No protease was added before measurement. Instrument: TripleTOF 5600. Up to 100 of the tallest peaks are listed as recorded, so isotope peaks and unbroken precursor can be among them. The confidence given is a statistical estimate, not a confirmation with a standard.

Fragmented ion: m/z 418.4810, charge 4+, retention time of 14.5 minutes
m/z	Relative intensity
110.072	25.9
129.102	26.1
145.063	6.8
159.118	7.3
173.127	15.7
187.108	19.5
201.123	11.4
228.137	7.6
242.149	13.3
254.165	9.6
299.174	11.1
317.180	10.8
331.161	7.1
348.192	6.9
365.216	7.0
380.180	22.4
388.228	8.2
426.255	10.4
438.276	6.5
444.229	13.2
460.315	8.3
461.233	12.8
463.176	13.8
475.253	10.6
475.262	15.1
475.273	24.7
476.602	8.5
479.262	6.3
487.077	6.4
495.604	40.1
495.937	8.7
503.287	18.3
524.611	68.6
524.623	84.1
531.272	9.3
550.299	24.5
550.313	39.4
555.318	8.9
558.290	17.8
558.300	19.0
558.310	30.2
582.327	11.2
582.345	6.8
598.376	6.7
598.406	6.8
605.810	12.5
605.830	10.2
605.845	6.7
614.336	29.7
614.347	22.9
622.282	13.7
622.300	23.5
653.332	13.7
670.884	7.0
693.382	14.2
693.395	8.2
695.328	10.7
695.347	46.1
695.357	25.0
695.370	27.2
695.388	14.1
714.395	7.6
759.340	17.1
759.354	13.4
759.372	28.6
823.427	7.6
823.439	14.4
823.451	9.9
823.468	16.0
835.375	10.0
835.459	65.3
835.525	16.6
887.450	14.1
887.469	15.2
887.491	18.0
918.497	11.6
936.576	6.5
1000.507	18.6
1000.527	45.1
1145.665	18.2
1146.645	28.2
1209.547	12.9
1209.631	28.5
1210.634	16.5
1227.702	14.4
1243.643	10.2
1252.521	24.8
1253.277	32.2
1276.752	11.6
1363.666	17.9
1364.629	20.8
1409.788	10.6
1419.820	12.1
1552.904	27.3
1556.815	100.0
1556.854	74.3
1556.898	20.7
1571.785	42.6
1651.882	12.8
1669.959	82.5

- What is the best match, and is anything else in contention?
  VSGSIQVLKHM[+15.9949]SGRVG - 0.99

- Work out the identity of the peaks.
  388.228,y4
475.262,y5
622.300,y6
759.354,y7
380.180,y7^2
887.450,y8
444.229,y8^2
1000.527,y9
550.299,y10^2
614.336,y11^2
670.884,y12^2
714.395,y13^2
476.602,y13^3
495.604,y14^3
524.611,y15^3
187.108,b2
331.161,b4
558.300,y6-64
695.357,y7-64
823.451,y8-64
1209.631,y11-18
605.830,y11-17^2
1276.752,y12-64
1409.788,y13-18
110.072,Imm-H
495.937,y14^3 isotope
1210.634,y11-18 isotope